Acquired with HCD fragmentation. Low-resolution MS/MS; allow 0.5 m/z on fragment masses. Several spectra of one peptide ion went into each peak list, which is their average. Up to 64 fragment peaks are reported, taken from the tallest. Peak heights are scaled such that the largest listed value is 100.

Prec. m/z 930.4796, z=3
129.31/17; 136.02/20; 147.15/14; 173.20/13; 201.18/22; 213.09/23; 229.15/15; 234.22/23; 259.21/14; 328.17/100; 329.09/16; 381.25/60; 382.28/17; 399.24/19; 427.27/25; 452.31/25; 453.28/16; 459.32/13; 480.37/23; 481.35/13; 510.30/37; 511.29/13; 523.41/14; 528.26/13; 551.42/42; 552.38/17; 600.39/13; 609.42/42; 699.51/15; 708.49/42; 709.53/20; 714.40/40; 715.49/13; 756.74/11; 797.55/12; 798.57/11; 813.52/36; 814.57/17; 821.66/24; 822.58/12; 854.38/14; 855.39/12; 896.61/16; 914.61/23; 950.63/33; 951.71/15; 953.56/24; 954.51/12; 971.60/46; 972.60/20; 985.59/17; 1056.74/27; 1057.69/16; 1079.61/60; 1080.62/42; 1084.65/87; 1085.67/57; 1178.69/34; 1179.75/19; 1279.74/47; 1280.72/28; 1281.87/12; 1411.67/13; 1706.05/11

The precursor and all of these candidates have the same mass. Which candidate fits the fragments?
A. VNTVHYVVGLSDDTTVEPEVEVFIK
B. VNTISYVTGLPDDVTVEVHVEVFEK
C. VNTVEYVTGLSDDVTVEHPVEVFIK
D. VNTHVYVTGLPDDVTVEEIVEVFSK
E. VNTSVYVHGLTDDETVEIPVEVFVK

VNTHVYVTGLPDDVTVEEIVEVFSK, option D. Matched b and y ions stand at 6 for A, 3 for B, 3 for C, 20 for D and 2 for E.

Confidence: 99%
Assignments:
- 147.15: y1
- 234.22: y2
- 381.25: y3
- 480.37: y4
- 609.42: y5
- 708.49: y6
- 821.66: y7
- 950.63: y8
- 1079.61: y9
- 1178.69: y10
- 1279.74: y11
- 1706.05: y15
- 452.31: b4
- 551.42: b5
- 714.40: b6
- 813.52: b7
- 914.61: b8
- 971.60: b9
- 1084.65: b10
- 1411.67: b13
- 896.61: b8-H2O
- 953.56: b9-H2O
- 797.55: b15-H2O²⁺
- 523.41: a5
- 136.02: imm(Y)
- 382.28: y3 13C
- 552.38: b5 13C
- 709.53: y6 13C
- 715.49: b6 13C
- 814.57: b7 13C
- 822.58: y7 13C
- 951.71: y8 13C
- 972.60: b9 13C
- 1080.62: y9 13C
- 1085.67: b10 13C
- 1179.75: y10 13C
- 1280.72: y11 13C